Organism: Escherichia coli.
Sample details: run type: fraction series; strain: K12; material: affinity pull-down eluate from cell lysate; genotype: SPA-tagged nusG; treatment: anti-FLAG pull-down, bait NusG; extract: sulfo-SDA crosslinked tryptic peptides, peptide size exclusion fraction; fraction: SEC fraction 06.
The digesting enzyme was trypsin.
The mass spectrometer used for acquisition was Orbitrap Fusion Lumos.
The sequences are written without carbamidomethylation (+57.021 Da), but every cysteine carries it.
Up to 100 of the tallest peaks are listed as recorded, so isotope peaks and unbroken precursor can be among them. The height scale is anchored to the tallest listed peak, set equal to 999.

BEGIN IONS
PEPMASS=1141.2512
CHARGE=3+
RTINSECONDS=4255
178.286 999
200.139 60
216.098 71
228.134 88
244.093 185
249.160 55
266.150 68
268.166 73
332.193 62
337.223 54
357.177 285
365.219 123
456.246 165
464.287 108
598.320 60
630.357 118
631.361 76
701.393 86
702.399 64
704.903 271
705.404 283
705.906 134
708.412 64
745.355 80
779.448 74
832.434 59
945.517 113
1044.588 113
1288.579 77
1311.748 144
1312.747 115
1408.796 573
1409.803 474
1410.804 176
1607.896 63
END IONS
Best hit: NELVAAM(ox)GEENQTLNLAAQPPAVVLMAGLQGAGK (90%)
Modified residues: oxidation on M7
Molecular formula: C146H245N41O49S2
Matched intensity: 76%
Backbone bonds with an ion: 14 of 33
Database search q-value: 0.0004
Taxon: Escherichia coli
Identified fragments: 332.193 (y4), 630.357 (y7), 701.393 (y8), 832.434 (y9), 945.517 (y10), 1044.588 (y11), 1311.748 (y14), 1408.796 (y15), 704.903 (y15(2+)), 1607.896 (y17), 244.093 (b2), 357.177 (b3), 456.246 (b4), 598.320 (b6), 745.355 (b7), 216.098 (a2), 200.139 (internal LN-28), 228.134 (internal LN), 266.150 (internal PPA), 268.166 (internal PAV), 365.219 (internal PPAV), 464.287 (internal PPAVV), 631.361 (y7 M+1), 702.399 (y8 M+1), 705.404 (y15(2+) M+1), 705.906 (y15(2+) M+2), 1312.747 (y14 M+1), 1409.803 (y15 M+1), 1410.804 (y15 M+2)